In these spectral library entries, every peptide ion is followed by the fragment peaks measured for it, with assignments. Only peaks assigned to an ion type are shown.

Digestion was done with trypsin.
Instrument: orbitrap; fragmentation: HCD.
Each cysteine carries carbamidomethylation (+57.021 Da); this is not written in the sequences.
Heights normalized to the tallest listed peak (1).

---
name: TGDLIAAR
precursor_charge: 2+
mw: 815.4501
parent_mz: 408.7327
peakList:
- mz: 112.0871
  I: 0.059
  ann: "imm. R-NH3"
- mz: 115.0869
  I: 0.072
  ann: "int(AA-CO)"
- mz: 131.0812
  I: 0.498
  ann: "a2"
- mz: 141.0660
  I: 0.058
  ann: "b2-H2O"
- mz: 143.0815
  I: 0.070
  ann: "int(AA)"
- mz: 157.1332
  I: 0.067
  ann: "int(IA-CO)"
- mz: 158.0919
  I: 0.163
  ann: "y1-NH3"
- mz: 159.0761
  I: 0.595
  ann: "b2"
- mz: 175.1184
  I: 0.665
  ann: "y1"
- mz: 185.1283
  I: 0.061
  ann: "int(IA)"
- mz: 229.1283
  I: 0.085
  ann: "y2-NH3"
- mz: 246.1553
  I: 0.111
  ann: "y2"
- mz: 256.0922
  I: 0.119
  ann: "b3-H2O"
- mz: 274.1025
  I: 1.000
  ann: "b3"
- mz: 286.1397
  I: 0.064
  ann: "int(GDL)"
- mz: 300.1659
  I: 0.135
  ann: "y3-NH3"
- mz: 317.1924
  I: 0.708
  ann: "y3"
- mz: 430.2766
  I: 0.808
  ann: "y4"
- mz: 543.3605
  I: 0.593
  ann: "y5"
- mz: 658.3878
  I: 0.443
  ann: "y6"
- mz: 715.4078
  I: 0.438
  ann: "y7"
Assignment confidence: near certain, 99%

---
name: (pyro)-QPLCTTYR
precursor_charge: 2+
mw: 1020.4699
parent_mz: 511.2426
peakList:
- mz: 133.0420
  I: 0.259
  ann: "imm. C(cam)"
- mz: 175.1185
  I: 0.396
  ann: "y1"
- mz: 209.0914
  I: 0.282
  ann: "b2"
- mz: 439.2316
  I: 0.266
  ann: "y3"
- mz: 540.2769
  I: 1.000
  ann: "y4"
- mz: 700.3051
  I: 0.301
  ann: "y5"
Assignment confidence: near certain, 99%

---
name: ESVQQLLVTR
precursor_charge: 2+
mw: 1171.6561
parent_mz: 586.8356
peakList:
- mz: 175.1189
  I: 0.266
  ann: "y1"
- mz: 199.0717
  I: 0.281
  ann: "b2-H2O"
- mz: 217.0820
  I: 0.164
  ann: "b2"
- mz: 276.1666
  I: 0.363
  ann: "y2"
- mz: 298.1389
  I: 0.300
  ann: "b3-H2O"
- mz: 375.2335
  I: 0.518
  ann: "y3"
- mz: 420.2598
  I: 0.325
  ann: "y7-H2O^2"
- mz: 426.2001
  I: 0.191
  ann: "b4-H2O"
- mz: 601.4036
  I: 0.622
  ann: "y5"
- mz: 729.4655
  I: 1.000
  ann: "y6"
- mz: 840.4897
  I: 0.341
  ann: "y7-NH3"
- mz: 857.5190
  I: 0.797
  ann: "y7"
- mz: 956.5793
  I: 0.248
  ann: "y8"
- mz: 957.5782
  I: 0.250
  ann: "y8 M+1"
Assignment confidence: near certain, 99%

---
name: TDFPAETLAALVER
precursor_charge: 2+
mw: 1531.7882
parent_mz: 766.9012
peakList:
- mz: 120.0808
  I: 0.826
  ann: "imm. F"
- mz: 141.1018
  I: 0.154
  ann: "int(PA-CO)"
- mz: 169.0973
  I: 0.250
  ann: "int(PA)"
- mz: 175.1191
  I: 0.117
  ann: "y1"
- mz: 185.1649
  I: 0.104
  ann: "int(LV-CO)"
- mz: 189.0872
  I: 0.098
  ann: "a2"
- mz: 213.1602
  I: 0.115
  ann: "int(LV)"
- mz: 217.0816
  I: 0.492
  ann: "b2"
- mz: 217.1359
  I: 0.082
  ann: "int(FP-CO)"
- mz: 245.1308
  I: 0.089
  ann: "int(FP)"
- mz: 298.1398
  I: 0.221
  ann: "int(PAE)"
- mz: 364.1508
  I: 0.108
  ann: "b3"
- mz: 399.1860
  I: 0.093
  ann: "int(PAET)"
- mz: 403.2290
  I: 0.093
  ann: "y3"
- mz: 516.3200
  I: 0.134
  ann: "y4"
- mz: 576.3246
  I: 0.111
  ann: "y11-H2O^2"
- mz: 585.3304
  I: 0.567
  ann: "y11^2"
- mz: 587.3539
  I: 0.281
  ann: "y5"
- mz: 658.3904
  I: 0.469
  ann: "y6"
- mz: 658.8648
  I: 0.254
  ann: "y12^2"
- mz: 659.3708
  I: 0.271
  ann: "y12^2 M+1"
- mz: 771.4748
  I: 0.291
  ann: "y7"
- mz: 872.5187
  I: 0.572
  ann: "y8"
- mz: 1001.5643
  I: 0.397
  ann: "y9"
- mz: 1072.6003
  I: 0.465
  ann: "y10"
- mz: 1169.6530
  I: 1.000
  ann: "y11"
Assignment confidence: near certain, 99%

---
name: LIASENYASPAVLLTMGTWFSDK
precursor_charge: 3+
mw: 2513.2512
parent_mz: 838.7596
peakList:
- mz: 120.0806
  I: 0.141
  ann: "imm. F"
- mz: 136.0764
  I: 0.166
  ann: "imm. Y"
- mz: 147.1125
  I: 0.171
  ann: "y1"
- mz: 159.0917
  I: 0.148
  ann: "imm. W"
- mz: 169.0968
  I: 0.167
  ann: "int(PA)"
- mz: 171.1127
  I: 0.084
  ann: "int(AV)"
- mz: 197.1294
  I: 0.096
  ann: "int(LT-H2O)"
- mz: 199.1809
  I: 0.373
  ann: "a2"
- mz: 215.1391
  I: 0.112
  ann: "int(LT)"
- mz: 227.1750
  I: 0.320
  ann: "b2"
- mz: 244.0920
  I: 0.078
  ann: "int(EN)"
- mz: 268.1653
  I: 0.173
  ann: "int(PAV)"
- mz: 349.1724
  I: 0.365
  ann: "y3"
- mz: 496.2423
  I: 0.341
  ann: "y4"
- mz: 682.3208
  I: 0.248
  ann: "y5"
- mz: 774.9009
  I: 0.084
  ann: "y14-NH3^2"
- mz: 783.3673
  I: 0.210
  ann: "y6"
- mz: 822.3736
  I: 0.154
  ann: "y7-H2O"
- mz: 840.3854
  I: 0.781
  ann: "y7"
- mz: 931.4427
  I: 0.178
  ann: "b9-H2O"
- mz: 949.4647
  I: 0.355
  ann: "b9"
- mz: 971.4337
  I: 0.537
  ann: "y8"
- mz: 1054.4567
  I: 0.144
  ann: "y9-H2O"
- mz: 1072.4766
  I: 1.000
  ann: "y9"
- mz: 1117.5437
  I: 0.354
  ann: "b11"
- mz: 1185.5608
  I: 0.295
  ann: "y10"
- mz: 1216.6254
  I: 0.275
  ann: "b12"
- mz: 1298.6399
  I: 0.179
  ann: "y11"
Assignment confidence: near certain, 99%

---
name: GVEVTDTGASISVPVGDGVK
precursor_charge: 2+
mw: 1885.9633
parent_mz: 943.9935
peakList:
- mz: 129.1022
  I: 0.160
  ann: "a2"
- mz: 147.1123
  I: 0.046
  ann: "y1"
- mz: 157.0970
  I: 0.187
  ann: "b2"
- mz: 201.1228
  I: 0.054
  ann: "int(VT)"
- mz: 217.0825
  I: 0.045
  ann: "int(TD)"
- mz: 229.1182
  I: 0.026
  ann: "int(VE)"
- mz: 258.1456
  I: 0.020
  ann: "a3"
- mz: 286.1395
  I: 0.327
  ann: "b3"
- mz: 303.2026
  I: 0.064
  ann: "y3"
- mz: 312.1552
  I: 0.034
  ann: "int(EVT-H2O)"
- mz: 318.1303
  I: 0.027
  ann: "int(TDT)"
- mz: 330.1649
  I: 0.022
  ann: "int(EVT)"
- mz: 369.1740
  I: 0.051
  ann: "int(PVGD)"
- mz: 458.2608
  I: 0.029
  ann: "a5"
- mz: 468.2446
  I: 0.025
  ann: "b5-H2O"
- mz: 475.2517
  I: 0.120
  ann: "y5"
- mz: 486.2552
  I: 0.077
  ann: "b5"
- mz: 525.2646
  I: 0.047
  ann: "int(PVGDGV)"
- mz: 583.2745
  I: 0.028
  ann: "b6-H2O"
- mz: 653.3663
  I: 0.041
  ann: "y7-H2O"
- mz: 671.3713
  I: 1.000
  ann: "y7"
- mz: 684.3227
  I: 0.034
  ann: "b7-H2O"
- mz: 702.3296
  I: 0.056
  ann: "b7"
- mz: 742.8815
  I: 0.029
  ann: "y16-H2O^2"
- mz: 770.4415
  I: 0.123
  ann: "y8"
- mz: 812.3738
  I: 0.043
  ann: "b9-H2O"
- mz: 830.3879
  I: 0.062
  ann: "b9"
- mz: 857.4706
  I: 0.350
  ann: "y9"
- mz: 917.4257
  I: 0.029
  ann: "b10"
- mz: 970.5557
  I: 0.129
  ann: "y10"
- mz: 1057.5861
  I: 0.301
  ann: "y11"
- mz: 1099.5253
  I: 0.026
  ann: "b12-H2O"
- mz: 1128.6266
  I: 0.123
  ann: "y12"
- mz: 1185.6462
  I: 0.323
  ann: "y13"
- mz: 1198.5847
  I: 0.024
  ann: "b13-H2O"
- mz: 1286.6925
  I: 0.168
  ann: "y14"
- mz: 1383.7161
  I: 0.021
  ann: "y15-H2O"
- mz: 1401.7229
  I: 0.176
  ann: "y15"
- mz: 1484.7632
  I: 0.039
  ann: "y16-H2O"
- mz: 1502.7614
  I: 0.240
  ann: "y16"
- mz: 1601.8350
  I: 0.032
  ann: "y17"
Assignment confidence: near certain, 99%